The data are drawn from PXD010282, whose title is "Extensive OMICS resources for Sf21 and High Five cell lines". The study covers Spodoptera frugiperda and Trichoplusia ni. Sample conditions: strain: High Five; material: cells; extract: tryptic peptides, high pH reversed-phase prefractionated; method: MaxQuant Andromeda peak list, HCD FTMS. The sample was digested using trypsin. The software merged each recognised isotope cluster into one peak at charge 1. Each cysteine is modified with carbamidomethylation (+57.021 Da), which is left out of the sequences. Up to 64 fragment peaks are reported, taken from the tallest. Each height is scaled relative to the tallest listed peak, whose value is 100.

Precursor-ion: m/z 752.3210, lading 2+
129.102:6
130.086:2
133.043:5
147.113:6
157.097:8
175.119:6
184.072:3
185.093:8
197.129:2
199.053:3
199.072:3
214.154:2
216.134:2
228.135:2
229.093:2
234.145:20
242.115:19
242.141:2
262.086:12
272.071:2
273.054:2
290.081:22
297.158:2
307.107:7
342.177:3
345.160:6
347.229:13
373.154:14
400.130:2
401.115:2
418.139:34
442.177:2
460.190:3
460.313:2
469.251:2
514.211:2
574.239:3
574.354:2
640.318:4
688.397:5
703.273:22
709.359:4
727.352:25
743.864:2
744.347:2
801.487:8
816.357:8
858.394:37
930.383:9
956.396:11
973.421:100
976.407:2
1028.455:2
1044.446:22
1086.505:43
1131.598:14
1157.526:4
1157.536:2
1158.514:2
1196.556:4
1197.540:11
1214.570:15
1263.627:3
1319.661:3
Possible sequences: {"CEQIN(+0.98)MSGNFFR": "99%"}
Molecular formula: C63H94N18O21S2; Precursor mass error: -0.5 ppm; Bond coverage: 8 of 11; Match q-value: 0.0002; Source protein: Large ribosomal subunit protein uL13 (LOC113507777, A0A7E5X019); Species: Trichoplusia ni; Order not shown by the fragments: C1-E2, G8-N9
What each peak is:
* 133.043 = a1
* 175.119 = y1
* 262.086 = a2
* 272.071 = b2-H2O
* 290.081 = b2
* 400.130 = b3-H2O
* 401.115 = b3-NH3
* 418.139 = b3
* 469.251 = y3
* 640.318 = y5
* 727.352 = y6
* 858.394 = y7
* 956.396 = y8-NH3
* 973.421 = y8
* 1086.505 = y9
* 1196.556 = y10-H2O
* 1197.540 = y10-NH3
* 1214.570 = y10